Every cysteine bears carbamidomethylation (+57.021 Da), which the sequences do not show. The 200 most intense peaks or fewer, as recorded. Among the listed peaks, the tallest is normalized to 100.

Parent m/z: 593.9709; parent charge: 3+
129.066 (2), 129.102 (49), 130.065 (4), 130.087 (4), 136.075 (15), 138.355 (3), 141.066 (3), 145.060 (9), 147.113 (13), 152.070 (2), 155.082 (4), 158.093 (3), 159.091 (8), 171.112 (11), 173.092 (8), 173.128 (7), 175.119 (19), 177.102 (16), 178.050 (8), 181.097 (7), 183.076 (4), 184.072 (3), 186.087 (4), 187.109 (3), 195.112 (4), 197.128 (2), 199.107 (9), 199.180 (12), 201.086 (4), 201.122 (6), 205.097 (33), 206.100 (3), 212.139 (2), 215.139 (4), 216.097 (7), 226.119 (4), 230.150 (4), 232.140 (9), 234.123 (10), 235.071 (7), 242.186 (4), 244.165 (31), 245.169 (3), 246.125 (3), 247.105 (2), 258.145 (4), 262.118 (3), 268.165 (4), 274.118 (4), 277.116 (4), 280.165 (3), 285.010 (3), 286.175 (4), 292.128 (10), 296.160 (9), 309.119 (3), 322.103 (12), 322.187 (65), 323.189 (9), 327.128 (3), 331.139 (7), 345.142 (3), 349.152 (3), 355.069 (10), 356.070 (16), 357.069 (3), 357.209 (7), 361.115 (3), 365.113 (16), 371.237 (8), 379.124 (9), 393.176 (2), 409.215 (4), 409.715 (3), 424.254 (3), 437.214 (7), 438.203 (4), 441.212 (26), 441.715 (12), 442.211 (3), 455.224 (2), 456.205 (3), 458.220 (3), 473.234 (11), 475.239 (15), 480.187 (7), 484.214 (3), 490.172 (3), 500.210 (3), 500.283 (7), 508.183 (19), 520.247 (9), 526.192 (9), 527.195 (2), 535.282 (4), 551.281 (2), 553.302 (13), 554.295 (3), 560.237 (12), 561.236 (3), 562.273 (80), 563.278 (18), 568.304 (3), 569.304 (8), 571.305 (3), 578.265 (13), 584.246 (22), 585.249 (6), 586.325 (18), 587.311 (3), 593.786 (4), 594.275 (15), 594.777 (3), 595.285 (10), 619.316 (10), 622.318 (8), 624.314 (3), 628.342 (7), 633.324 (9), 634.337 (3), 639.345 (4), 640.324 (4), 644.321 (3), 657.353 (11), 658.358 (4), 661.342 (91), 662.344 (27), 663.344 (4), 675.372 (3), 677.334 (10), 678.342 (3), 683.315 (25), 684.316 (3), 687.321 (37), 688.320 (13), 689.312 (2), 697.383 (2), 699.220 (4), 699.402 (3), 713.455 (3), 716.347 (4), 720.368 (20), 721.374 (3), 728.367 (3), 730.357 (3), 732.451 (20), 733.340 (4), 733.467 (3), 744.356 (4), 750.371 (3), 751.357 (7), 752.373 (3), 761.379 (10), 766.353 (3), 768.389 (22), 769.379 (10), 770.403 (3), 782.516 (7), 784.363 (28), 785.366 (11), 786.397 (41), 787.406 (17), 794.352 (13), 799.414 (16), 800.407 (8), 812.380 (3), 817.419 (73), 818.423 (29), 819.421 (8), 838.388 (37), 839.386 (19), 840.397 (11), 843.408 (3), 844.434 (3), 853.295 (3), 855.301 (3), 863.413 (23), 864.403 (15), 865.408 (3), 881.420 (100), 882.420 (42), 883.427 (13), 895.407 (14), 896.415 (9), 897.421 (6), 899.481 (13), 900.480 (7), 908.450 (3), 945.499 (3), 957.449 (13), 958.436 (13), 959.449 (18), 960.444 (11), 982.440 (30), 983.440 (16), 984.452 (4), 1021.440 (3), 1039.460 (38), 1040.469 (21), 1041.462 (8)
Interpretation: EALKESQLPTVM(ox)DFR
Reliability: 99%
Formula: C77H126N20O26S
Theoretical neutral mass: 1778.8873 Da
Mass error: +2.0 ppm
Bond coverage: 10 of 14
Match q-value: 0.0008
Protein's organism: Homo sapiens
Neutral mass: 1778.891 Da
Stretches of unproven order: E1-A2, L3-E5, S6-Q7
Peaks accounted for:
y1-NH3+ 158.09
a2+ 173.09
y1+ 175.12
b2-H2O+ 183.08
b2+ 201.09
a3+ 286.18
b3-H2O+ 296.16
y2+ 322.19
y2+ 13C 323.19
int ESQ-H2O 327.13
int ESQ 345.14
y7-CH4SO++ 409.22
y7-CH4SO++ 13C 409.72
b4-H2O+ 424.25
y3+ 437.21
y7++ 441.21
y7++ 13C 441.72
int ESQL 458.22
int KESQ 473.23
y4-CH4SO+ 520.25
b5-H2O+ 553.30
int PTVM(ox)D 560.24
int PTVM(ox)D 13C 561.24
b5+ 571.31
y4+ 584.25
y4+ 13C 585.25
y5-CH4SO+ 619.32
b6-H2O+ 640.32
y5+ 683.32
y5+ 13C 684.32
y6-CH4SO+ 720.37
y6-CH4SO+ 13C 721.37
y6-H2O+ 766.35
b7-H2O+ 768.39
y6+ 784.36
y6+ 13C 785.37
b7+ 786.40
b7+ 13C 787.41
y14-NH3++ 817.42
y7-H2O+ 863.41
y7+ 881.42
y7+ 13C 882.42
y7+ 13C2 883.43
b8+ 899.48
b8+ 13C 900.48

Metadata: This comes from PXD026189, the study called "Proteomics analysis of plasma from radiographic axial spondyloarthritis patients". The sample was sourced from Homo sapiens. Sample conditions: material: depleted plasma; treatment: adalimumab; clinical group: axial spondyloarthritis, responder. Digestion of the proteins employed trypsin. Tandem mass spectra were obtained on Q Exactive HF.